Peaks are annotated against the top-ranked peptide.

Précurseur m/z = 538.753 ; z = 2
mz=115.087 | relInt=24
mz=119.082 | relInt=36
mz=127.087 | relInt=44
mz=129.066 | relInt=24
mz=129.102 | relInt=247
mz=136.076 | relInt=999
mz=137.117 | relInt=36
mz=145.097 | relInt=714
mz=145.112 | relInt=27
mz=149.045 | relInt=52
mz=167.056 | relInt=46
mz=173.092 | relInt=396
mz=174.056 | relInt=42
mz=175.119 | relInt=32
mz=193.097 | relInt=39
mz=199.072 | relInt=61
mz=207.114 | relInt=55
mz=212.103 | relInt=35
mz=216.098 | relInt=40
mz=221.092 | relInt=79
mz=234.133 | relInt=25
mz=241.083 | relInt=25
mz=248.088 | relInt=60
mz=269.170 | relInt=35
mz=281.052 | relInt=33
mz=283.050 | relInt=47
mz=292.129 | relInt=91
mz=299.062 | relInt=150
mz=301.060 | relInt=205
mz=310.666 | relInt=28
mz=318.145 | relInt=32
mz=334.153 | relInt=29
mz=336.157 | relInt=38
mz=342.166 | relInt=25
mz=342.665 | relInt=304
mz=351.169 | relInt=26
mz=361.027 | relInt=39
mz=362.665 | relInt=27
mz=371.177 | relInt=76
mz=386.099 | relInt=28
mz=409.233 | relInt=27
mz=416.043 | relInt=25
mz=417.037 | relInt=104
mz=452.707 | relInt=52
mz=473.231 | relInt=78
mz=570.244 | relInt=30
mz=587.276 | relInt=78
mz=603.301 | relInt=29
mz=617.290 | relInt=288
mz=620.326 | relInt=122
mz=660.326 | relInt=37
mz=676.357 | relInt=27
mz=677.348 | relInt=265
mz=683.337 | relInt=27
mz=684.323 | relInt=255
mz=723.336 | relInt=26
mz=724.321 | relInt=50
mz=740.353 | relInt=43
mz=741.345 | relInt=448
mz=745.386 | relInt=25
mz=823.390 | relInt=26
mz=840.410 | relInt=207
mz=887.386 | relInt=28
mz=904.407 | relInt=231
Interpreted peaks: 269.170 (y2 +NK[Label:13C(6)15N(2)]) | 473.231 (y4 +GM[Oxidation]) | 587.276 (y5 +N) | 684.323 (y6 +P) | 342.665 (y6++) | 741.345 (y7 +G) | 371.177 (y7++) | 904.407 (y8 +Y) | 452.707 (y8++) | 173.092 (b2 +TA) | 336.157 (b3 +Y) | 137.117 (y1-H2O) | 570.244 (y5-NH3) | 620.326 (y6-CH4SO) | 310.666 (y6-CH4SO++) | 334.153 (y6-NH3++) | 677.348 (y7-CH4SO) | 724.321 (y7-NH3) | 362.665 (y7-NH3++) | 840.410 (y8-CH4SO) | 887.386 (y8-NH3) | 318.145 (b3-H2O) | 145.097 (a2) | 193.097 (int YG-CO) | 212.103 (int PN) | 221.092 (int YG) | 292.129 (int AYG) | 136.076 (imm. Y)
Sequence: TAYGPNGM[Oxidation]NK[Label:13C(6)15N(2)] (99%)
Modified residues: oxidation on M8 and a heavy SILAC label on K10
Theoretical neutral mass: 1075.4848 Da
Bonds covered: 6 of 9
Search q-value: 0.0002
Protein: T-complex protein 1 subunit theta (CCT8, P50990)
Location: 45-54
Organism: Homo sapiens
Measured neutral mass: 1075.491 Da
Order taken from the database: T1-A2, G7-M8, N9-K10

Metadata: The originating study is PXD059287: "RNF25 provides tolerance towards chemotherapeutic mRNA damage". This sample is of Homo sapiens origin. Recorded for this sample: strain: HAP1; material: cells; dose: 5 µM; time: 4 hours; extract: diGly (ubiquitin remnant) peptide enrichment. Peptides were generated by digestion with trypsin. Instrument: Q Exactive Plus (fragmentation by HCD).